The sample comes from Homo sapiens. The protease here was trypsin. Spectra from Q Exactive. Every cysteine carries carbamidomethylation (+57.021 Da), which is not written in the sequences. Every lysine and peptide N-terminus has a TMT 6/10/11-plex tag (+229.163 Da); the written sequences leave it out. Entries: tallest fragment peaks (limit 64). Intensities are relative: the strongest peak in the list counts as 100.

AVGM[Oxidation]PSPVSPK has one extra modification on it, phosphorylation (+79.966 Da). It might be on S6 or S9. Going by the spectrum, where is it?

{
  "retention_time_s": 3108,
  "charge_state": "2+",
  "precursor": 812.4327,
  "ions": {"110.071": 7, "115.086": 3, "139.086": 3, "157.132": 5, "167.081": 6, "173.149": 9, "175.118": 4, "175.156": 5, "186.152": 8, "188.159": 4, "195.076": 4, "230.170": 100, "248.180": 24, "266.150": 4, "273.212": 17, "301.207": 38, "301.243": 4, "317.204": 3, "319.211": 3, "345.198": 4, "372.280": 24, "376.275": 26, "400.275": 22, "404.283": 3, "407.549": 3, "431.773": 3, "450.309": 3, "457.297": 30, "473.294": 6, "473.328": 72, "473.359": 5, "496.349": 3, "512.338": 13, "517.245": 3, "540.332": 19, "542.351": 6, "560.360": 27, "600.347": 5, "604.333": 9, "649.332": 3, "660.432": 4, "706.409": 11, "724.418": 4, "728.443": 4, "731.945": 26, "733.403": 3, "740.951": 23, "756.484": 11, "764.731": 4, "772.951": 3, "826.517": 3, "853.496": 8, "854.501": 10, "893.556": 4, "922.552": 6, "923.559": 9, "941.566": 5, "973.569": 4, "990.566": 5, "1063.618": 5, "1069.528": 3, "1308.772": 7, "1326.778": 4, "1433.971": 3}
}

The modification is assigned to S6: AVGM[Oxidation]PS[Phospho]PVSPK. Supporting ion data: y(3) at 560.360 and y(5) at 756.484. Fit: S6, not S9.

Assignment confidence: 0.99
Marked peaks:
230.17	intact tag
273.21	a(1)
301.21	b(1)
372.28	a(2)
376.28	y(1)
400.28	b(2)
457.30	b(3)
473.33	y(2)
540.33	b(4)-CH4SO
542.35	y(3)-H2O
560.36	y(3)
604.33	b(4)
756.48	y(5)
922.55	y(7)-H3PO4